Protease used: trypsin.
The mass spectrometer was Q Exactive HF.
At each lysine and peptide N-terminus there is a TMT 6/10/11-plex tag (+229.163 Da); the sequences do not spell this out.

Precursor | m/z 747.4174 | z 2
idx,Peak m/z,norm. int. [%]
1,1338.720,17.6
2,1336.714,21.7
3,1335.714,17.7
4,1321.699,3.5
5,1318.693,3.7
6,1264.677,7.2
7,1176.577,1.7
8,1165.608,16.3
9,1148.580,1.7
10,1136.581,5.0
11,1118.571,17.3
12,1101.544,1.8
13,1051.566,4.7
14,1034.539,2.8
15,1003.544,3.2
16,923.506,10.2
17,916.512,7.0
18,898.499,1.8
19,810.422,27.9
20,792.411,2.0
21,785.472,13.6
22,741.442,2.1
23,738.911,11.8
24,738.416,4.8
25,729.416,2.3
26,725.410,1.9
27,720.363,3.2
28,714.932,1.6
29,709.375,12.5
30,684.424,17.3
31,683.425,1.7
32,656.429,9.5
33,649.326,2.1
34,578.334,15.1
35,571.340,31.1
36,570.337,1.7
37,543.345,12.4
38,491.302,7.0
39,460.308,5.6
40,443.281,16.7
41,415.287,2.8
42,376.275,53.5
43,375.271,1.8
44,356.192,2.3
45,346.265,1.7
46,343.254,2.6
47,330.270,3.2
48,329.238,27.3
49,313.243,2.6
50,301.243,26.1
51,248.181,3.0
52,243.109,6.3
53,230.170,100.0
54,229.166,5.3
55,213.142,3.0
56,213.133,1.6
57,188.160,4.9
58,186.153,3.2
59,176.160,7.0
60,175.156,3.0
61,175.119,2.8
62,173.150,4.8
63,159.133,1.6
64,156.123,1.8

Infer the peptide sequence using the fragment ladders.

The precursor ion at m/z 747.4174 carries charge 2+, so its neutral mass is 1492.820 Da.

From a start of water plus a proton (19.018), the y ions read from the C-terminal end:
y1 376.275: +357.257 = K(+229.16)
y2 491.302: +115.027 = D
y3 578.334: +87.032 = S
y4 709.375: +131.041 = M
y5 810.422: +101.047 = T
y6 923.506: +113.084 = L/I
y7 1051.566: +128.060 = Q
y8 1165.608: +114.042 = N
Going from the last y ion to the whole peptide (MH+): 328.22 = V with the terminal +229.16

b ladder (N-terminus first), start = proton (1.007):
b1 329.238: +328.231 = V with the terminal +229.16
b2 443.281: +114.043 = N
b3 571.340: +128.059 = Q
b4 684.424: +113.084 = L/I
b5 785.472: +101.048 = T
b6 916.512: +131.040 = M
b7 1003.544: +87.032 = S
b8 1118.571: +115.027 = D
Subtracting water and the last b ion from MH+: 357.25 = K(+229.16)

So the match is VNQITMSDK, and its mass works out to 1492.833 Da. The mass differences alone cannot distinguish L from I.

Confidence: secure, 99%
Fragment assignments: 230.170 is whole tag, 243.109 is NQ internal, 301.243 is a1, 329.238 is b1, 356.192 is NQI internal, 376.275 is y1, 415.287 is a2, 443.281 is b2, 491.302 is y2, 543.345 is a3, 571.340 is b3, 578.334 is y3, 656.429 is a4, 684.424 is b4, 709.375 is y4, 738.416 is precursor-H2O 2+, 738.911 is precursor-NH3 2+, 785.472 is b5, 792.411 is y5-H2O, 810.422 is y5, 898.499 is b6-H2O, 916.512 is b6, 923.506 is y6, 1003.544 is b7, 1034.539 is y7-NH3, 1051.566 is y7, 1101.544 is b8-NH3, 1118.571 is b8, 1148.580 is y8-NH3, 1165.608 is y8